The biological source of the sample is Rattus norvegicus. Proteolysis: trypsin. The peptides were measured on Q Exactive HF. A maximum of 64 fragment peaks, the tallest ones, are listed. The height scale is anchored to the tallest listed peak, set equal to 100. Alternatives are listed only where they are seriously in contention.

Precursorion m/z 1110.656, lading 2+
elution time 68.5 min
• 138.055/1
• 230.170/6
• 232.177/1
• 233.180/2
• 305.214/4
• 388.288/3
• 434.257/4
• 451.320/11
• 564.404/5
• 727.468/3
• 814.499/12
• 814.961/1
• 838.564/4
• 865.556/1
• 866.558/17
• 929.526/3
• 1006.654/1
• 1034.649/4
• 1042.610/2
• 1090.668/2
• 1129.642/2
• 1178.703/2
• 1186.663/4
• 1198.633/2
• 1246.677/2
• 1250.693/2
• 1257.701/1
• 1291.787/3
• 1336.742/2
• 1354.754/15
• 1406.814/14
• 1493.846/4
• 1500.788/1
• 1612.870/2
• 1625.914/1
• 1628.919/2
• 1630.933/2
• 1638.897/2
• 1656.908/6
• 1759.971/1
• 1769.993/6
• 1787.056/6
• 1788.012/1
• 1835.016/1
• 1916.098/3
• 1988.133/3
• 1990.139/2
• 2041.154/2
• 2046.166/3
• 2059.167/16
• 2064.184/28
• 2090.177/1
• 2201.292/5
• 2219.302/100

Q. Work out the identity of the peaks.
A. b2 866.558; y10 1354.754; b8 1406.814; y4 814.499; y1 451.320; b11 1769.993; y11 1787.056; b10 1656.908; y2 564.404; b4 1034.649; y8 1186.663; a2 838.564; b1 434.257; intact tag 305.214; b9 1493.846; y5 929.526; b7 1291.787; y3 727.468; b6 1178.703; a10 1628.919; y10-H2O 1336.742; y7 1129.642; b10-H2O 1638.897; y6 1042.610; a4 1006.654; y9 1257.701

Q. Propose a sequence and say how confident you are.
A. (tmtpro)-EK(tmtpro)PAGSIDSYLK(tmtpro) (firm)

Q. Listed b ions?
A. b1, b2, b4, b6, b7, b8, b9, b10 and b11.

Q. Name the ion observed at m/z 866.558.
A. It is b2 at m/z 866.558: the first 2 residues (EK), charge 1+.

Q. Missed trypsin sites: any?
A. None were missed.

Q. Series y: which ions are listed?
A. y1, y2, y3, y4, y5, y6, y7, y8, y9, y10 and y11.